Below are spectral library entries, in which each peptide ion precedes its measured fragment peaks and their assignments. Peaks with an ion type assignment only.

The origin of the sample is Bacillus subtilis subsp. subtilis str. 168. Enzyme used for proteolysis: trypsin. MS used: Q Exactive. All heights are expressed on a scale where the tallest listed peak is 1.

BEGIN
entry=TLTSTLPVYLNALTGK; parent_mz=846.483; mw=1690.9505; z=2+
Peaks
129.10, int 0.02 y1-H2O+
147.11, int 0.02 y1+
187.14, int 0.40 a2+
197.13, int 0.09 b2-H2O+
204.13, int 0.02 y2+
215.14, int 0.35 b2+
272.12, int 0.08 internal TST-H2O
290.14, int 0.02 internal TST
298.18, int 0.12 b3-H2O+
305.18, int 0.05 y3+
310.21, int 0.03 internal LPV
316.19, int 0.11 b3+
360.19, int 0.05 internal PVY
385.21, int 0.09 b4-H2O+
418.27, int 0.02 y4+
486.26, int 0.08 b5-H2O+
489.31, int 0.05 y5+
599.34, int 0.08 b6-H2O+
603.34, int 0.07 y6+
658.35, int 0.07 internal PVYLNA
716.43, int 0.07 y7+
879.49, int 0.08 y8+
978.55, int 0.03 y9+
1058.60, int 0.03 y10-NH3+
1075.62, int 1.00 y10+
1188.69, int 0.10 y11+
1289.75, int 0.03 y12+
1376.75, int 0.07 y13+
1477.81, int 0.05 y14+
END
Posterior probability: 0.99

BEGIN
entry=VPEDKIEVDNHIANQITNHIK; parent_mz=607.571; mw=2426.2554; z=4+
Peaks
101.07, int 0.14 imm(Q)
110.07, int 0.98 imm(H)
129.10, int 0.63 y1-H2O+
130.09, int 0.24 y1-NH3+
147.11, int 0.49 y1+
169.13, int 0.16 a2+
197.13, int 0.14 b2+
260.20, int 0.11 y2+
342.13, int 0.18 internal PED
353.16, int 0.20 internal TNH
397.25, int 0.14 y3+
466.24, int 0.16 internal ITNH
470.23, int 0.16 internal PEDK
511.30, int 0.13 y4+
595.32, int 0.14 y5-NH3+
612.35, int 1.00 y5+
725.44, int 0.23 y6+
776.73, int 0.16 y20+++
1021.54, int 0.12 y9-NH3+
1038.57, int 0.36 y9+
1276.62, int 0.13 b11+
1858.97, int 0.11 y16+
2328.20, int 0.57 y20+
END
Posterior probability: 0.99

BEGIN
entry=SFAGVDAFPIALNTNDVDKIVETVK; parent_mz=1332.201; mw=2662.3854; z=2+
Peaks
120.08, int 0.22 imm(F)
129.10, int 0.23 y1-H2O+
147.11, int 0.20 y1+
183.15, int 0.08 internal PI-CO
207.11, int 0.21 a2+
211.14, int 0.22 internal PI
219.11, int 0.08 internal FA
235.11, int 0.34 b2+
246.18, int 0.08 y2+
272.12, int 0.09 internal GVD
282.18, int 0.27 internal PIA
288.13, int 0.16 b3-H2O+
306.14, int 0.22 b3+
334.14, int 0.09 internal DAF
343.16, int 0.67 internal AGVD
345.15, int 0.33 b4-H2O+
347.23, int 0.39 y3+
363.17, int 0.60 b4+
434.24, int 0.20 a5+
444.22, int 0.33 b5-H2O+
462.24, int 0.22 b5+
476.27, int 0.27 y4+
559.25, int 0.60 b6-H2O+
575.34, int 0.33 y5+
577.26, int 0.21 b6+
620.30, int 0.20 a7+
630.29, int 1.00 b7-H2O+
648.30, int 0.47 b7+
688.42, int 0.12 y6+
767.37, int 0.09 a8+
777.35, int 0.10 b8-H2O+
795.36, int 0.39 b8+
816.52, int 0.51 y7+
935.01, int 0.10 y17++
1360.73, int 0.15 y12+
1361.75, int 0.16 y12+ isotope
1474.77, int 0.67 y13+
1587.84, int 0.17 y14+
1658.90, int 0.70 y15+
1852.00, int 0.44 y17-NH3+
END
Posterior probability: 0.99